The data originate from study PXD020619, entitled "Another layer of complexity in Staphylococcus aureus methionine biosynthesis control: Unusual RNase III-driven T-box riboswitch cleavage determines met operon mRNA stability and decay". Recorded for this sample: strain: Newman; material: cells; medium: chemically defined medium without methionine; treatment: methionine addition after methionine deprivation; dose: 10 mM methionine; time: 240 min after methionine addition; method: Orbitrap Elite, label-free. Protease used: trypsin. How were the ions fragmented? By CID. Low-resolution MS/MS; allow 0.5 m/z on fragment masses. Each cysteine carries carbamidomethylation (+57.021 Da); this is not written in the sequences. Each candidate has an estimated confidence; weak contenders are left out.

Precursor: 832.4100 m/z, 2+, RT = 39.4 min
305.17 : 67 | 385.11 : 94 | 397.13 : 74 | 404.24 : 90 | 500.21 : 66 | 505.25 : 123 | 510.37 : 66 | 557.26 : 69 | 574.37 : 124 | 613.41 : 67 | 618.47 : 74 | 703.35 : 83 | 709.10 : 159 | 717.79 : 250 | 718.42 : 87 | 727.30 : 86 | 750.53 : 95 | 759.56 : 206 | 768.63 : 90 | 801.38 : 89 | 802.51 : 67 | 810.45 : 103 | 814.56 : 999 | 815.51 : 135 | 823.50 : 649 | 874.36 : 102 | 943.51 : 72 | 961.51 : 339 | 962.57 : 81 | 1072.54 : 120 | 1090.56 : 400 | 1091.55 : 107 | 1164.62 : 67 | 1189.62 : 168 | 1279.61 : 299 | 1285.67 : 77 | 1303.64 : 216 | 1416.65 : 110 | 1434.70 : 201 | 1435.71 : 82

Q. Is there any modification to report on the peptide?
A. Nope.

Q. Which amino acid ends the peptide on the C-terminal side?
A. K, that is, lysine.

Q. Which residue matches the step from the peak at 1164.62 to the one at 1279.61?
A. The spacing of 114.99 matches aspartate (D), whose residue mass is 115.03.

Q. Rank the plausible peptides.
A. TKMNVESFNLDHTK
Match probability: 0.99

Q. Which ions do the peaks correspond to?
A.
* 823.50 = parent-H2O++
* 1090.56 = y9
* 961.51 = y8
* 1279.61 = b11
* 717.79 = y12++
* 1303.64 = y11
* 759.56 = b13++
* 1434.70 = y12
* 1189.62 = y10
* 709.10 = b12++ or y12-H2O++
* 574.37 = b5
* 1072.54 = y9-H2O
* 1416.65 = b12
* 1091.55 = y9 iso1
* 874.36 = y7
* 385.11 = y3
* 727.30 = y6
* 703.35 = b6
* 1435.71 = y12 iso1
* 962.57 = y8 iso1
* 1285.67 = y11-H2O
* 943.51 = y8-H2O
* 557.26 = b5-NH3
* 613.41 = y5
* 1164.62 = b10
* 500.21 = y4

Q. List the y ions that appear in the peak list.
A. y3, y4, y5, y6, y7, y8, y9, y10, y11 and y12.